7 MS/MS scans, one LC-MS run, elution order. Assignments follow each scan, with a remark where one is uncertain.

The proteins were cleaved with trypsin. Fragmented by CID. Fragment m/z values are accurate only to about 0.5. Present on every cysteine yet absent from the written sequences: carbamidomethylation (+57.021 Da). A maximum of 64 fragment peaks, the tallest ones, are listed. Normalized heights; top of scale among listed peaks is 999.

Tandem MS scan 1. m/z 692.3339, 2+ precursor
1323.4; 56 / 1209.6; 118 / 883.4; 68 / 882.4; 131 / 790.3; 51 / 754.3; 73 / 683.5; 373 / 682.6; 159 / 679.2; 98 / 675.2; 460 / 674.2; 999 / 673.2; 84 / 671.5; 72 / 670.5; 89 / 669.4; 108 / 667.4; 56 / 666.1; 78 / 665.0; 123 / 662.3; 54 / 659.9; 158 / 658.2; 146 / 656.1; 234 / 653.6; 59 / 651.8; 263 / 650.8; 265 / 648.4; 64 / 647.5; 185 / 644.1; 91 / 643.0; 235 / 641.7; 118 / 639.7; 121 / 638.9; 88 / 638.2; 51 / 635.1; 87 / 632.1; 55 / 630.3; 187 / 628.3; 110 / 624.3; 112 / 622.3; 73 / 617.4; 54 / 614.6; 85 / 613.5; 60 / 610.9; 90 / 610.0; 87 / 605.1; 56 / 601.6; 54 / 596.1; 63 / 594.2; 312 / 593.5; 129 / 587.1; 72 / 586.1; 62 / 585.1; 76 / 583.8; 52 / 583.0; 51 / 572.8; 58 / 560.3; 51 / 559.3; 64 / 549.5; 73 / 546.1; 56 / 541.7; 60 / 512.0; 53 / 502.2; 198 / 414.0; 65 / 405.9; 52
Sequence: TREDHDQLVDR (low, 60%); something else (low, 40%)
Interpreted peaks:
502.2: b4+ or y4+
622.3: b5-NH3+
630.3: y5+
641.7: y10++
683.5: parent-H2O++
754.3: b6+
882.4: y7+ or b7+
1209.6: b10+

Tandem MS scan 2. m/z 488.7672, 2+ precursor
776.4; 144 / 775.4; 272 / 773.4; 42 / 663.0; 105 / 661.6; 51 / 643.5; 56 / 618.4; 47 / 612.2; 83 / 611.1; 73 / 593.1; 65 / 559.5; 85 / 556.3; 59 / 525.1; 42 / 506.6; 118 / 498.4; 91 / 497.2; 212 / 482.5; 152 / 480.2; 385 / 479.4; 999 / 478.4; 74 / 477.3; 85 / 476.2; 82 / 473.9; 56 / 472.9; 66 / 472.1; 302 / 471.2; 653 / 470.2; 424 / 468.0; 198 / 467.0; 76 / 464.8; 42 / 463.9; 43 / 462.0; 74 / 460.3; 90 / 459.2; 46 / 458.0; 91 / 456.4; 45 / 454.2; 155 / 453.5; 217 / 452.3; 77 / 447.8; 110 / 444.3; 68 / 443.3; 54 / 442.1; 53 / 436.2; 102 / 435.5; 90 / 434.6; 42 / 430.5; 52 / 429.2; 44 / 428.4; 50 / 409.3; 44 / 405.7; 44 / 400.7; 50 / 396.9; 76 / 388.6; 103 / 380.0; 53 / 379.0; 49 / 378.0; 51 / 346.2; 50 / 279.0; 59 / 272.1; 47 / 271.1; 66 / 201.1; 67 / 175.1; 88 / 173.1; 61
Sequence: unassigned

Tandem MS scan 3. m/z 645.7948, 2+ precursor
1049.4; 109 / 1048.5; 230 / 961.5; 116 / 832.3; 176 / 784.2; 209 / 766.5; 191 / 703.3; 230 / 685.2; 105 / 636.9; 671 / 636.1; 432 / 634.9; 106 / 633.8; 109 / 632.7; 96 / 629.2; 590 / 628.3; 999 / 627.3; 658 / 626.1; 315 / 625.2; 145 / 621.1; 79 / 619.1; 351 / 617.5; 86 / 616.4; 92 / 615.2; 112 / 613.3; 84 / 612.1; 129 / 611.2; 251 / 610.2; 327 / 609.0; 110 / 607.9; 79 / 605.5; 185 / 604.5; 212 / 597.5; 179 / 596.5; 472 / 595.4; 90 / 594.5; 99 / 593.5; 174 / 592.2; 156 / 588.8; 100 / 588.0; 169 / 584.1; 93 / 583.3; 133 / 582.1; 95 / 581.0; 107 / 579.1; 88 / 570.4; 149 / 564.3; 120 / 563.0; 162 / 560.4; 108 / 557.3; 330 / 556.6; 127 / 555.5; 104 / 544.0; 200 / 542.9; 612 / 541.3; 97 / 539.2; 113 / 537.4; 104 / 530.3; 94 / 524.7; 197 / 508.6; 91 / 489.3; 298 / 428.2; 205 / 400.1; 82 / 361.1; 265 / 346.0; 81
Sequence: EISEEDVQGER (high, 95%)
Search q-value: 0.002
Interpreted peaks:
361.1: y3+
489.3: y4+
524.7: y9++
636.9: parent-H2O++
685.2: b6-H2O+
703.3: y6+ or b6+
784.2: b7-H2O+
832.3: y7+
961.5: y8+
1048.5: y9+
1049.4: y9+ M+1

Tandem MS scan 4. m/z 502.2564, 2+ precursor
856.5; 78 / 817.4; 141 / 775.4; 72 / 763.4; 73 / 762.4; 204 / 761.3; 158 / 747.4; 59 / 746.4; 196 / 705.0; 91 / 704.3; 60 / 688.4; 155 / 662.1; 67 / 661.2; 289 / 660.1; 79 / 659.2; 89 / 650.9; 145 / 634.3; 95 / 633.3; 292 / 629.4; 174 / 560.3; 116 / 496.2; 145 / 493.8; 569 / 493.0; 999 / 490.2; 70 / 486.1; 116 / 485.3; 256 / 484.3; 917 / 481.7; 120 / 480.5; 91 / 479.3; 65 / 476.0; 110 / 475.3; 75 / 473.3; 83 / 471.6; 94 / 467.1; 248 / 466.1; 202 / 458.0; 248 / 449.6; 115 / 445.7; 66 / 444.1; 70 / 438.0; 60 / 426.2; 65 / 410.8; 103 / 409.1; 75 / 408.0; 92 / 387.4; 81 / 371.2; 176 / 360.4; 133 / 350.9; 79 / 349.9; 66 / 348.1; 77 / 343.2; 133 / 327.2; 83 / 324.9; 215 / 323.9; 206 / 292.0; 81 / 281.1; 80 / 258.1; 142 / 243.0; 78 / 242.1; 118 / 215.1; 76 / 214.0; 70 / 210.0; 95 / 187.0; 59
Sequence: DAAIDGLNSK (moderate, 65%); something else (very low, 35%)
Interpreted peaks:
187.0: b2+
258.1: b3+
343.2: a4+
348.1: y3+
371.2: b4+
444.1: y4-NH3+
493.0: parent-H2O++
633.3: y6+
634.3: y6+ M+1
746.4: y7+
747.4: y7+ M+1
817.4: y8+

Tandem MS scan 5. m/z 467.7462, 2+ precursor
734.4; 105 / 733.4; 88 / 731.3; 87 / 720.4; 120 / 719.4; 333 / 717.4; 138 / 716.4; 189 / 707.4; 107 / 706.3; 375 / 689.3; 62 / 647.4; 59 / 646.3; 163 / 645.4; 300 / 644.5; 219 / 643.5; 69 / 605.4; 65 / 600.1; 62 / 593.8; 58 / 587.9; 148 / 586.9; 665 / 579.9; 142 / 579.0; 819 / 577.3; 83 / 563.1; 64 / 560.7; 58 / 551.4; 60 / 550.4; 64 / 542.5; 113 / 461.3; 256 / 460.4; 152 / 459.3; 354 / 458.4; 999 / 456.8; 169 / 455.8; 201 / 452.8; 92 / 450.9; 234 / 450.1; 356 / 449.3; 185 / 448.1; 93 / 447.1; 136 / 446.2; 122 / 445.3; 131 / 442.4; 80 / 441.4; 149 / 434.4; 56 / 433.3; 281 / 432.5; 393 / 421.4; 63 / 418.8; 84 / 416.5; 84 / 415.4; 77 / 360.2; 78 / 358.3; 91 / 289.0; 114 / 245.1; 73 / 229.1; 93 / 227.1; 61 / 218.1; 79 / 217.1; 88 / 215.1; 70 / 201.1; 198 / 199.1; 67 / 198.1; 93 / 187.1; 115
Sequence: no reliable match

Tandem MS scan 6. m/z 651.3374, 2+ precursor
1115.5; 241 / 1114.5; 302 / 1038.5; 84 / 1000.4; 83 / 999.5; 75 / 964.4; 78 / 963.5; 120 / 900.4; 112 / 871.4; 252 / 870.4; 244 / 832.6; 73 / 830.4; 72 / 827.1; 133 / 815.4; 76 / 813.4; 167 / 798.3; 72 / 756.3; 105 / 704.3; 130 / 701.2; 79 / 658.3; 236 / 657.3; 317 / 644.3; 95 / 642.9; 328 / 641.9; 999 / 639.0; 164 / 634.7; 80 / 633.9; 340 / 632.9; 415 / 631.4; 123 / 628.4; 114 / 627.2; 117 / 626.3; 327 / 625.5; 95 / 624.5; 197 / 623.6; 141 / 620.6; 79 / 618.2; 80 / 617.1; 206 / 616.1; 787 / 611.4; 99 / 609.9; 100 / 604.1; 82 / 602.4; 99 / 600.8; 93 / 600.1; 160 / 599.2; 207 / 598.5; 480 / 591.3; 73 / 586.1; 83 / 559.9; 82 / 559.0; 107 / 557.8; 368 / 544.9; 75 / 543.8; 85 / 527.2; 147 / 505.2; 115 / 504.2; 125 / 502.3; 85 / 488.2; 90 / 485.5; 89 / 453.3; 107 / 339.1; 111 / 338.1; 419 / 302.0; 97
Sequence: ALGDLQSLQNDK (moderate, 65%); something else (very low, 35%)
Interpreted peaks:
504.2: y4+
599.2: y5-H2O+
616.1: y11++
641.9: parent-H2O++
704.3: y6+
798.3: b8+
815.4: y7-NH3+
832.6: y7+

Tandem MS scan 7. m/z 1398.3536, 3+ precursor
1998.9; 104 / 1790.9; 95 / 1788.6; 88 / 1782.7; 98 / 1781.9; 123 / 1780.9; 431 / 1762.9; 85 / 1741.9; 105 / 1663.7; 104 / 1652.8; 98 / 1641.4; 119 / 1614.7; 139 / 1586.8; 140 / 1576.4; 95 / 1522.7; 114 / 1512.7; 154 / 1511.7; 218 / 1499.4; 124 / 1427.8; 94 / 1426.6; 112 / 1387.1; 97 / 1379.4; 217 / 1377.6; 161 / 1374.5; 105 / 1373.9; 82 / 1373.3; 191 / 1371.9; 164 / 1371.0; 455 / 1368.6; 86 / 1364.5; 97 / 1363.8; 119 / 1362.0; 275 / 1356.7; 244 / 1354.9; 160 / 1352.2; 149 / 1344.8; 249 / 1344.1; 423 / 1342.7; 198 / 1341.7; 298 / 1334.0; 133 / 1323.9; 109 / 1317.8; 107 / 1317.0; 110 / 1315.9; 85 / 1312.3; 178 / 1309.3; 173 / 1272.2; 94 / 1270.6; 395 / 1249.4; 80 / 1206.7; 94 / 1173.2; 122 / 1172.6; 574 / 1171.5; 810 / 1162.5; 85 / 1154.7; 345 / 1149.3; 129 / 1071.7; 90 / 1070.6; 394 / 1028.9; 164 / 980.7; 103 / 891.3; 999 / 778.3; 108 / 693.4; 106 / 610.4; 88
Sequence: LINEPAEGDEDENLLEQFAEGVPQTIAVTPEENEAILR (high, 90%)
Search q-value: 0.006
Interpreted peaks:
778.3: y14++
891.3: y16++ or b16++
1070.6: y9+
1071.7: y9+ M+1
1171.5: y10+
1172.6: y10+ M+1
1206.7: y22++
1270.6: y11+
1312.3: b12+
1341.7: y12+
1342.7: y12+ M+1
1426.6: b13+ or b26++
1511.7: b28++ or a14+
1522.7: b14-NH3+
1652.8: b15+
1762.9: y16-H2O+
1780.9: y16+